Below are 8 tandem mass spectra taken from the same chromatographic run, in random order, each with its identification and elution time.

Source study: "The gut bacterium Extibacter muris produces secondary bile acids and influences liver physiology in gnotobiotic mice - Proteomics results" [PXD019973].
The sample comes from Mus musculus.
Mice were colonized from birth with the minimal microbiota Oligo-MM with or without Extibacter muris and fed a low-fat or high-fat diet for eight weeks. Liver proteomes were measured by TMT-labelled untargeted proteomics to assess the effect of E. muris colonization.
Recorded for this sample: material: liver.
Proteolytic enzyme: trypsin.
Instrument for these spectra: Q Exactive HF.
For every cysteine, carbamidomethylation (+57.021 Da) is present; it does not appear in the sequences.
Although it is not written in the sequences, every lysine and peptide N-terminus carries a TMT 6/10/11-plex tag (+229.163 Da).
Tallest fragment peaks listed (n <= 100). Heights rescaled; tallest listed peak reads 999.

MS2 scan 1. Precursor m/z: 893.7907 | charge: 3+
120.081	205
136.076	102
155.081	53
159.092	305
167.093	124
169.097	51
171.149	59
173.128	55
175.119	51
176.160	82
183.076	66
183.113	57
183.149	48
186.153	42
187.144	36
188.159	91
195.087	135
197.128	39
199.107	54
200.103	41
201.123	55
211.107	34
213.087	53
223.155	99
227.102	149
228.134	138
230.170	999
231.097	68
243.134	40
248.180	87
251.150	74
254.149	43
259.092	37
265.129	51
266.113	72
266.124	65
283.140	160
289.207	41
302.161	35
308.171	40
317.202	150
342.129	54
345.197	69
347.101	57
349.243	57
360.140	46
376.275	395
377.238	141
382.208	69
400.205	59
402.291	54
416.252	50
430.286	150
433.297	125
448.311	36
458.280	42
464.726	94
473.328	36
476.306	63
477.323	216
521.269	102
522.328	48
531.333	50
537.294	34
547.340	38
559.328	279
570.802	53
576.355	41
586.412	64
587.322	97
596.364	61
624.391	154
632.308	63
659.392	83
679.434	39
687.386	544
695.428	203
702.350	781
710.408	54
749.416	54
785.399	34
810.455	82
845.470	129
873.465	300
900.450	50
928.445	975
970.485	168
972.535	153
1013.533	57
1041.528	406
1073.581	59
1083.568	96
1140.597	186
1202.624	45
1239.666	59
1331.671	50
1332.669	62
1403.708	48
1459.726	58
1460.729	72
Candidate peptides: {"SLEQWVTEEAGHLCDAFTK": 0.99}
Peaks accounted for:
  120.081 F immonium
  159.092 W immonium
  230.170 tag ion
  266.124 int AGH
  289.207 a1
  308.171 int GHL
  317.202 b1
  342.129 int TEE-H2O
  347.101 int CDA
  360.140 int TEE
  376.275 y1
  402.291 a2
  430.286 b2
  477.323 y2
  531.333 a3
  559.328 b3
  624.391 y3
  659.392 a4
  687.386 b4
  695.428 y4
  810.455 y5
  845.470 a5
  873.465 b5
  970.485 y6
  972.535 b6
  1073.581 b7
  1083.568 y7
  1202.624 b8
  1331.671 b9
  1332.669 b9 isotope
  1459.726 b11
  1460.729 b11 isotope
Eluted at 108.2 min

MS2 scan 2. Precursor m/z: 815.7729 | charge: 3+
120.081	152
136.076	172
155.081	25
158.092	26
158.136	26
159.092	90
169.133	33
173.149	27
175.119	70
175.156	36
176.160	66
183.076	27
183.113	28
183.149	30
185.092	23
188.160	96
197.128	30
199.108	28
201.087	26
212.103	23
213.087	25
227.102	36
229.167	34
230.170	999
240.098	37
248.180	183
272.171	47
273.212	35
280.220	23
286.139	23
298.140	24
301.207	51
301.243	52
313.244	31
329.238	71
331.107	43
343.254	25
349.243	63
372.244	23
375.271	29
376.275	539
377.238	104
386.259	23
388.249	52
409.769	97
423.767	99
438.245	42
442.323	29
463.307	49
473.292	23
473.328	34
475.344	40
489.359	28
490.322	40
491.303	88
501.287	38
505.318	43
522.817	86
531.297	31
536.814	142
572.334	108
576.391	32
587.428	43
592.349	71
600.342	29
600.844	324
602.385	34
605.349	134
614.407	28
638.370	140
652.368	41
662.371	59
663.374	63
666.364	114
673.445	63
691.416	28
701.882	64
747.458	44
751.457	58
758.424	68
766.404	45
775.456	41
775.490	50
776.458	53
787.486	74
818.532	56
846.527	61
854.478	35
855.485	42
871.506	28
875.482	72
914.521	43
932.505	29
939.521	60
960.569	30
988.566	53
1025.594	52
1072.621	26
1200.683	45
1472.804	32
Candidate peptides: {"KMGAPEAGMAEYLFDK": 0.99}
Peaks accounted for:
  120.081 F immonium
  136.076 Y immonium
  230.170 tag ion
  298.140 int APE
  376.275 y1
  388.249 b3++
  423.767 b4++
  473.292 y2-H2O
  491.303 y2
  536.814 b6++
  572.334 b7++
  587.428 b1
  600.844 b8++
  638.370 y3
  666.364 b9++
  701.882 b10++
  751.457 y4
  766.404 b11++
  775.490 b3
  818.532 a4
  846.527 b4
  914.521 y5
  1072.621 b6
  1200.683 b8
Eluted at 85.8 min

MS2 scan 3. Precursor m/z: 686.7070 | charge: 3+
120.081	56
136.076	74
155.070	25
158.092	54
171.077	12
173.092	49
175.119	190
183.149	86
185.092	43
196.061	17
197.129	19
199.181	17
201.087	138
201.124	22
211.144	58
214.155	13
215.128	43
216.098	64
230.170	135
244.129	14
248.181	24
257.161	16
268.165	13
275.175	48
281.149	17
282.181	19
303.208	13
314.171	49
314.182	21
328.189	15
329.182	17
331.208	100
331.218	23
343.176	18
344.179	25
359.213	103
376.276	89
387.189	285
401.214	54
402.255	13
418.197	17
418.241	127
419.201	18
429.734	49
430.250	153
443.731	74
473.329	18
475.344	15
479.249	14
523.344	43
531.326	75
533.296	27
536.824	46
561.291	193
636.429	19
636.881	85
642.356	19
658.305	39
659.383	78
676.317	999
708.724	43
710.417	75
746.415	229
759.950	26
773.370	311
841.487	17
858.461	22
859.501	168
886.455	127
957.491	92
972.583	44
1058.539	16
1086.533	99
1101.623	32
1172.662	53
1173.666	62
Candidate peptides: {"EAMDPIAELLSQLSGVR": 0.99}
Peaks accounted for:
  158.092 y1-NH3
  173.092 int AE-CO
  175.119 y1
  183.149 int PI-CO
  201.087 int AE
  201.124 int LS
  211.144 int PI
  216.098 int SQ
  230.170 tag ion
  244.129 int SGV
  257.161 y2-NH3
  282.181 int PIA
  314.171 int IAE
  314.182 y3-NH3
  329.182 int LSQ
  331.208 y3
  331.218 a1
  359.213 b1
  401.214 y4-NH3
  402.255 a2
  418.241 y4
  430.250 b2
  531.326 y5
  533.296 a3
  561.291 b3
  642.356 y6-NH3
  658.305 b4-H2O
  659.383 y6
  676.317 b4
  746.415 y7
  773.370 b5
  841.487 y8-H2O
  858.461 a6
  859.501 y8
  886.455 b6
  957.491 b7
  972.583 y9
  1058.539 a8
  1086.533 b8
  1101.623 y10
  1172.662 y11
  1173.666 y11 isotope
Eluted at 119.2 min

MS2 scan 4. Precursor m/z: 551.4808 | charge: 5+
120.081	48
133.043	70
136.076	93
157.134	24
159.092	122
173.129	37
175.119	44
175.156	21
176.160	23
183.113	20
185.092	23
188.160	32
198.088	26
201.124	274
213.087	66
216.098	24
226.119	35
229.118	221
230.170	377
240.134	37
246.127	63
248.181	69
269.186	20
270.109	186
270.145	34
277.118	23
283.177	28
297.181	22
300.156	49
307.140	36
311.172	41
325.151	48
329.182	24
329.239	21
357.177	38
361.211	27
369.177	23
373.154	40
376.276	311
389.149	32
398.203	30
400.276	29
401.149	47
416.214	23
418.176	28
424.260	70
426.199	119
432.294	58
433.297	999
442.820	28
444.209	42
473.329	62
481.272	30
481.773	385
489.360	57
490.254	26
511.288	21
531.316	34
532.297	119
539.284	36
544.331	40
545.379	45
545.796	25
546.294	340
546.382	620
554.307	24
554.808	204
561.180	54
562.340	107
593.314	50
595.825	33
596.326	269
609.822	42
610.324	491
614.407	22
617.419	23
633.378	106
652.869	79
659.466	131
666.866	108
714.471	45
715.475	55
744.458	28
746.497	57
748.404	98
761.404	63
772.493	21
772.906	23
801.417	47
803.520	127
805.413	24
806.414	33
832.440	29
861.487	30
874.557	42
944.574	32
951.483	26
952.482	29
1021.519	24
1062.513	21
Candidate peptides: {"MEKDEQIPDGMCIDAEGK": 0.99}
Peaks accounted for:
  133.043 C(cam) immonium
  230.170 tag ion
  270.109 int PDG
  300.156 int IDA
  361.211 b1
  376.276 y1
  389.149 int CID
  401.149 int PDGM
  424.260 b3++
  433.297 y2
  481.773 b4++
  490.254 b2
  544.331 y3-H2O
  546.294 b5++
  561.180 int PDGMC
  562.340 y3
  610.324 b6++
  633.378 y4
  666.866 b7++
  748.404 y5
  772.906 b9++
  801.417 b10++
  861.487 y6
  1021.519 y7
Eluted at 70.5 min

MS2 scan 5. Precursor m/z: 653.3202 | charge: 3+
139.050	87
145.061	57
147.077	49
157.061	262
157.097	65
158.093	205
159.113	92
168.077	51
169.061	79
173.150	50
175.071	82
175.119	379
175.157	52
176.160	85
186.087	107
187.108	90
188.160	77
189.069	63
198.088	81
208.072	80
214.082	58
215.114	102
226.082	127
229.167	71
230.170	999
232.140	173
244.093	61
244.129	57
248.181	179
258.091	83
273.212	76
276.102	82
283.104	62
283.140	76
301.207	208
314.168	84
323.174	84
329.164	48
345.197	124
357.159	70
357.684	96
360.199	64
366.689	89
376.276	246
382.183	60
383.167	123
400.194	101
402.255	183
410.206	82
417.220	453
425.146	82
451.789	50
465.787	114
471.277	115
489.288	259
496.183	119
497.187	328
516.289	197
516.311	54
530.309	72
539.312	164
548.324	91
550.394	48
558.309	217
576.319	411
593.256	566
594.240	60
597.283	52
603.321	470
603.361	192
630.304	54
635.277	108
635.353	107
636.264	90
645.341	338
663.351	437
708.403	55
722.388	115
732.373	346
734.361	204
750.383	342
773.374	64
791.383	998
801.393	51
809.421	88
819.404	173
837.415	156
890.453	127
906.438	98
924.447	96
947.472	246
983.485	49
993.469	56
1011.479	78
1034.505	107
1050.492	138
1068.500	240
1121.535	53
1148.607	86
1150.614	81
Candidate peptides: {"ATSSSSSSSGVGMSVGQGR": 0.99}
Peaks accounted for:
  145.061 int SG
  147.077 int SS-CO
  157.061 int SS-H2O
  157.097 int GV
  158.093 y1-NH3
  159.113 int SV-CO
  175.071 int SS
  175.119 y1
  186.087 int GQ
  187.108 int SV
  189.069 int GM
  215.114 y2-NH3
  230.170 tag ion
  232.140 y2
  244.129 int SGV
  258.091 int GMS-H2O
  273.212 a1
  276.102 int GMS
  301.207 b1
  360.199 y3
  400.194 y4-NH3
  402.255 b2
  417.220 y4
  471.277 b3-H2O
  489.288 b3
  516.289 y5
  548.324 a4
  558.309 b4-H2O
  576.319 b4
  603.321 y6
  635.353 a5
  645.341 b5-H2O
  663.351 b5
  722.388 a6
  732.373 b6-H2O
  734.361 y7
  750.383 b6
  773.374 y8-H2O
  791.383 y8
  809.421 a7
  819.404 b7-H2O
  837.415 b7
  890.453 y9
  906.438 b8-H2O
  924.447 b8
  947.472 y10
  983.485 a9
  993.469 b9-H2O
  1011.479 b9
  1034.505 y11
  1050.492 b10-H2O
  1068.500 b10
  1121.535 y12
Eluted at 38.9 min

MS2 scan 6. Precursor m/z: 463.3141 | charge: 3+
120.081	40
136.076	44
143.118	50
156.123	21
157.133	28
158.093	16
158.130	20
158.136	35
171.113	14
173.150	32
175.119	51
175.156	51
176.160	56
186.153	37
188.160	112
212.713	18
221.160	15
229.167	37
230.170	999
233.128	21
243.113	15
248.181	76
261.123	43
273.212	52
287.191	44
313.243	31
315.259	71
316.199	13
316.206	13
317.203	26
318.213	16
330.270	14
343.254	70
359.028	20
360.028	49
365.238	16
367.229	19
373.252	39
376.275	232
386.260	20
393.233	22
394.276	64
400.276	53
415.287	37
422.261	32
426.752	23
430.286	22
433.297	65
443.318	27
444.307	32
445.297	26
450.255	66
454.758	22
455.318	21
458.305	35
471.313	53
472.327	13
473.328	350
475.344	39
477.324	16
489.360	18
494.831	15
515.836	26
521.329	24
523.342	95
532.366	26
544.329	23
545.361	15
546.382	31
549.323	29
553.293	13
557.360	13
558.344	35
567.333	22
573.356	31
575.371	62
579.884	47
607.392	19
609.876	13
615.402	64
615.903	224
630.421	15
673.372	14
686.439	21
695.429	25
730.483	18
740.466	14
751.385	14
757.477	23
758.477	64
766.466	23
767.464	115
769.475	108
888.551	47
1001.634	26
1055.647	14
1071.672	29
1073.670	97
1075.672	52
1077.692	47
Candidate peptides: {"LGASKPK": 0.99}
Peaks accounted for:
  230.170 tag ion
  315.259 a1
  343.254 b1
  376.275 y1
  400.276 b2
  443.318 a3
  455.318 y2-H2O
  458.305 b5++
  471.313 b3
  473.328 y2
  494.831 y5++
  523.342 y6++
  558.344 b4
Eluted at 38.8 min

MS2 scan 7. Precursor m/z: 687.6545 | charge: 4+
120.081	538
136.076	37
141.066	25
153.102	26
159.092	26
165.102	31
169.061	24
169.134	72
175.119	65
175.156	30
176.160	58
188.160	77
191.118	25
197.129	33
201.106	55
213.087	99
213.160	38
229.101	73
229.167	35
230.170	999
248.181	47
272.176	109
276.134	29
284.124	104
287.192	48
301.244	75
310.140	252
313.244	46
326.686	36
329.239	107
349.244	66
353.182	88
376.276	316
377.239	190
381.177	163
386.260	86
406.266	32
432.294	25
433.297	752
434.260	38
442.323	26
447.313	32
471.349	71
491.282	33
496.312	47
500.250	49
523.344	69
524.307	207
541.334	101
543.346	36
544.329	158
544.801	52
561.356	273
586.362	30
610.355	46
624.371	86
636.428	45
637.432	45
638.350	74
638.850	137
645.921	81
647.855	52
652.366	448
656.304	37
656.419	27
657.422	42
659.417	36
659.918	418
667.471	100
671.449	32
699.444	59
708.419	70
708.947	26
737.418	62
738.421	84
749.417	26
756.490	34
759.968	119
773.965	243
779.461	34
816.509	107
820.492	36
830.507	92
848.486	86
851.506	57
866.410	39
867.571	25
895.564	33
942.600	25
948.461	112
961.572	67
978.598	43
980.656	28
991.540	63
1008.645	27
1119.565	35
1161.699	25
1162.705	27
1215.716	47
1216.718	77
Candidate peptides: {"FFQPVLKPMLPPDAFQGK": 0.99}
Peaks accounted for:
  120.081 F immonium
  169.134 int PV-CO
  197.129 int PV
  201.106 int PM-CO
  213.087 int PD
  213.160 int VL
  229.101 int PM
  230.170 tag ion
  276.134 int FQ
  284.124 int PDA
  310.140 int PPD
  349.244 a1
  376.276 y1
  377.239 b1
  381.177 int PPDA
  433.297 y2
  471.349 int LK
  496.312 a2
  524.307 b2
  543.346 y3-H2O
  544.329 y3-NH3
  544.801 y8++
  561.356 y3
  586.362 int KPM
  624.371 a3
  652.366 b3
  656.304 int PPDAFQ
  659.918 b7++
  667.471 int PVLK
  699.444 b8-H2O++
  708.419 y4
  749.417 b4
  773.965 b9++
  779.461 y5
  820.492 a5
  830.507 b10++
  848.486 b5
  895.564 int PVLKPM
  961.572 b6
  991.540 y7
Probable second peptide in the scan: GFGFVLFK/2 at m/z 686.92, with b2 434.260, b3 491.282, y2 523.344, y3 636.428, b4 638.350, b5 737.418
Eluted at 100.2 min

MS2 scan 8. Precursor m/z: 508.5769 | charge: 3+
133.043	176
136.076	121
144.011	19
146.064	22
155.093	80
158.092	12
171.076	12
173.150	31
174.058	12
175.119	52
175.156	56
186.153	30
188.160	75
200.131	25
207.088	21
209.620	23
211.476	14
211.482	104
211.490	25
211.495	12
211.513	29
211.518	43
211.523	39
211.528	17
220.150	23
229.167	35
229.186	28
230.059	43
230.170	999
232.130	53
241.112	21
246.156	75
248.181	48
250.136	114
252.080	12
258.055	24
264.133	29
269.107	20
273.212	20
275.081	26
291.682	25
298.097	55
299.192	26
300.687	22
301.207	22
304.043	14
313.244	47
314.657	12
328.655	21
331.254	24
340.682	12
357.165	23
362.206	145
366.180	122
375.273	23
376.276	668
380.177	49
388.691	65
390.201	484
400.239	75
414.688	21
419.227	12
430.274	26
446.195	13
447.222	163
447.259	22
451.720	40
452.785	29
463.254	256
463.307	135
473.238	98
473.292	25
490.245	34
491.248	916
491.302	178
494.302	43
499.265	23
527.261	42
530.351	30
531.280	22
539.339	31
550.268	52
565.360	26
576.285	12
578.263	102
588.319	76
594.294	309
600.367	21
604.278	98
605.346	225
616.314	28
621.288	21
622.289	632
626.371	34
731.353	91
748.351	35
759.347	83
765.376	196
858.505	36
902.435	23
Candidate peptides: {"CTMHCNDK": 0.99}
Peaks accounted for:
  133.043 C(cam) immonium
  230.170 tag ion
  241.112 int MH-CO
  246.156 y2++
  269.107 int MH
  275.081 int CN
  298.097 int HC
  362.206 a1
  376.276 y1
  380.177 b4++
  390.201 b1
  451.720 y5++
  463.254 a2
  473.238 b2-H2O
  473.292 y2-H2O
  491.248 b2
  491.302 y2
  588.319 y3-NH3
  594.294 a3
  604.278 b3-H2O
  605.346 y3
  622.289 b3
  731.353 a4
  748.351 y4-NH3
  759.347 b4
  765.376 y4
  902.435 y5
Eluted at 23.8 min